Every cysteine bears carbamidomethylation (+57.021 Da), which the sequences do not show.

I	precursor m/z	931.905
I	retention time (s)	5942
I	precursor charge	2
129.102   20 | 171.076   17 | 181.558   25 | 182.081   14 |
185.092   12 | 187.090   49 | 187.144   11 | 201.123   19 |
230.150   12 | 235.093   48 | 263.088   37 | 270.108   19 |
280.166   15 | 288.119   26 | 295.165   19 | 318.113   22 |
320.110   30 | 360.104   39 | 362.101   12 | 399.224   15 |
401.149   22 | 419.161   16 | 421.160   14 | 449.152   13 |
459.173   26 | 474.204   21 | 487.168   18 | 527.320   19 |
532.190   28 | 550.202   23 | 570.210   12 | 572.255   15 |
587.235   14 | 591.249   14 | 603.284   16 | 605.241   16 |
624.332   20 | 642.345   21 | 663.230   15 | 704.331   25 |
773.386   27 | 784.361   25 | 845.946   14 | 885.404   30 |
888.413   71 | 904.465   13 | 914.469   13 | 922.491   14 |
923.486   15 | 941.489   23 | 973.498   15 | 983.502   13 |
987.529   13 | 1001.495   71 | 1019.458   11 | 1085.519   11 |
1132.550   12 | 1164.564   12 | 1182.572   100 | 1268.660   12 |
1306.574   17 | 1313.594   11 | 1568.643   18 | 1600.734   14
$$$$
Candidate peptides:
1) MMGETMPSITKDMDLY, confident, 99%
Mods: none; Molecular formula: C78H127N17O27S4; Calculated monoisotopic mass: 1861.7970 Da; Explained intensity: 43%; Cleavages seen: 10 of 15; Taxon: Homo sapiens; Stretches of unproven order: S8-I9, K11-D14
Annotated peaks: {"y1": 182.081, "y2": 295.165, "y6": 784.361, "y7": 885.404, "y9": 1085.519, "y10": 1182.572, "y14": 1600.734, "b2": 263.088, "b3": 320.110, "b4": 449.152, "b5": 550.202, "b14": 1568.643, "y10-H2O": 1164.564, "b5-H2O": 532.190, "b6-H2O": 663.230, "a2": 235.093, "a4": 421.160, "internal-GET-H2O": 270.108, "internal-GET": 288.119, "internal-MGE": 318.113, "internal-DMD": 362.101, "internal-PSIT": 399.224, "internal-MGET": 419.161, "internal-PSITK": 527.320, "internal-PSITKD": 642.345}

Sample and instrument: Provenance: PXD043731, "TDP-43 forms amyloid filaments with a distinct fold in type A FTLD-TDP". The biological source of the sample is Homo sapiens. The proteins had been digested by chymotrypsin. Fragmentation by HCD; spectra measured on Orbitrap Eclipse.